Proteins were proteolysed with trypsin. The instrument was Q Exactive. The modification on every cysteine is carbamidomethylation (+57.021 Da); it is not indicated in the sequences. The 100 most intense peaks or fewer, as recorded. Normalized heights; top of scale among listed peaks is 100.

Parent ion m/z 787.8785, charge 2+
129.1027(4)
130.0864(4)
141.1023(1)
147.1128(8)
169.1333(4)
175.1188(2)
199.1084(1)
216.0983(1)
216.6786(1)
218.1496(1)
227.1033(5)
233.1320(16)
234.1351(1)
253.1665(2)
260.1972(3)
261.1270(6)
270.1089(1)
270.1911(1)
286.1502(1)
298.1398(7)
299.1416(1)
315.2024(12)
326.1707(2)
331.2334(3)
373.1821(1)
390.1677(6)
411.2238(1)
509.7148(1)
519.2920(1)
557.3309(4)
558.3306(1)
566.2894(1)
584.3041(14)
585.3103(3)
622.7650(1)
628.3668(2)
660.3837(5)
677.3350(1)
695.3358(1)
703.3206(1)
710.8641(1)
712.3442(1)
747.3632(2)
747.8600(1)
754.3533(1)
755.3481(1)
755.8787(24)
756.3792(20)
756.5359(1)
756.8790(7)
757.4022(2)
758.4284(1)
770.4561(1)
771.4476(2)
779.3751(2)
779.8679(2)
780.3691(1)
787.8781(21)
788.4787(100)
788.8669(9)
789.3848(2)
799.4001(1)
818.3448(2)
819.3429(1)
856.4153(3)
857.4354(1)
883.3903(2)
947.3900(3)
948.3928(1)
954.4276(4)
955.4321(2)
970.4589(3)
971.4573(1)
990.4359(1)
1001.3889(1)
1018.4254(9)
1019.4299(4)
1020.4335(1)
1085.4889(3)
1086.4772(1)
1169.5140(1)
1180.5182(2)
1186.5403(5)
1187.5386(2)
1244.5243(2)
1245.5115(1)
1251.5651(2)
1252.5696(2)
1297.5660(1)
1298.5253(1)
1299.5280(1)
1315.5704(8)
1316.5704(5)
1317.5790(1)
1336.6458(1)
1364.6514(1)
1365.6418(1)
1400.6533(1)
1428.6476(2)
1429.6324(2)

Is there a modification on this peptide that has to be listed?
Yes, report oxidation on M6.

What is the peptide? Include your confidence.
REQAAM(ox)DEAPEAIK (confidence 0.99)

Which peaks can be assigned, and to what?
129.1027 y1-H2O, 130.0864 y1-NH3, 147.1128 y1, 260.1972 y2, 286.1502 b2, 298.1398 int(EAP), 299.1416 int(EAP) isotope, 331.2334 y3, 411.2238 int(PEAI), 509.7148 b9++, 557.3309 y5, 558.3306 y5 isotope, 622.7650 b11++, 628.3668 y6, 703.3206 b6, 754.3533 b7-CH4SO, 755.8787 p-CH4SO++, 756.3792 p-CH4SO++ isotope, 756.8790 p-CH4SO++ 2nd isotope, 757.4022 y7, 779.3751 p-NH3++, 787.8781 p++, 818.3448 b7, 819.3429 b7 isotope, 883.3903 b8-CH4SO, 947.3900 b8, 948.3928 b8 isotope, 954.4276 b9-CH4SO, 955.4321 b9-CH4SO isotope, 990.4359 a9, 1001.3889 b9-NH3, 1018.4254 b9, 1019.4299 b9 isotope, 1020.4335 b9 2nd isotope, 1180.5182 b11-CH4SO, 1244.5243 b11, 1251.5651 b12-CH4SO, 1252.5696 b12-CH4SO isotope, 1297.5660 b12-H2O, 1298.5253 b12-NH3, 1299.5280 b12-NH3 isotope, 1315.5704 b12, 1316.5704 b12 isotope, 1317.5790 b12 2nd isotope, 1364.6514 b13-CH4SO, 1400.6533 y13-H2O, 1428.6476 b13
Probable second peptide in the scan: M(ox)IETDNGSQPGDPAK/2 at m/z 788.35, with 218.1496 y2, 261.1270 b2, 315.2024 y3, 390.1677 b3, 584.3041 y6, 799.4001 y8, 856.4153 y9, 970.4589 y10, 1085.4889 y11, 1186.5403 y12